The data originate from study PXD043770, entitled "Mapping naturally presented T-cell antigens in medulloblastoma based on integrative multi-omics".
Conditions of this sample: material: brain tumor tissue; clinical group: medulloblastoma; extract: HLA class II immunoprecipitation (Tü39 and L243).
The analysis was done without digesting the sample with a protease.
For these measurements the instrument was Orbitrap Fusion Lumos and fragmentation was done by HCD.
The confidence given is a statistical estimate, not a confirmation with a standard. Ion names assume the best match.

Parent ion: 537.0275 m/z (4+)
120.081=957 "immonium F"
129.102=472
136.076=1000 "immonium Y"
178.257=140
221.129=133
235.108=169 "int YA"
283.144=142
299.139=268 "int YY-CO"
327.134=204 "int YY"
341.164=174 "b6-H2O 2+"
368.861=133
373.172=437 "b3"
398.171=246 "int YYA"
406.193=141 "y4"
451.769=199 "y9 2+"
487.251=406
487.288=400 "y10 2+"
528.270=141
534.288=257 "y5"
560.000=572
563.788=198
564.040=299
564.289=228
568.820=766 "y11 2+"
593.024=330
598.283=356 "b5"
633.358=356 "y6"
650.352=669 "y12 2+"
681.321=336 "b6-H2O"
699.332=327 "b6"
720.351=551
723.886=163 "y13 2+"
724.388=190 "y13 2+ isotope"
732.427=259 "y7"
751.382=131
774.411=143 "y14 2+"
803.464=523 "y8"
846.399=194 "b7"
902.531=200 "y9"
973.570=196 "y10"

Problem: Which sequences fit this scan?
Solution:
1. KEDPQTFYYAVAVVKKDSG (near certain)

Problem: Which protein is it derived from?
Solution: Serotransferrin (TF, P02787), residues 107 to 125.

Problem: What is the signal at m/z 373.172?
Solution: That peak, m/z 373.172, is b3: the first 3 residues (KED), charge 1+.

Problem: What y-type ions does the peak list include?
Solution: y4, y5, y6, y7, y8, y9, y10, y11, y12, y13 and y14.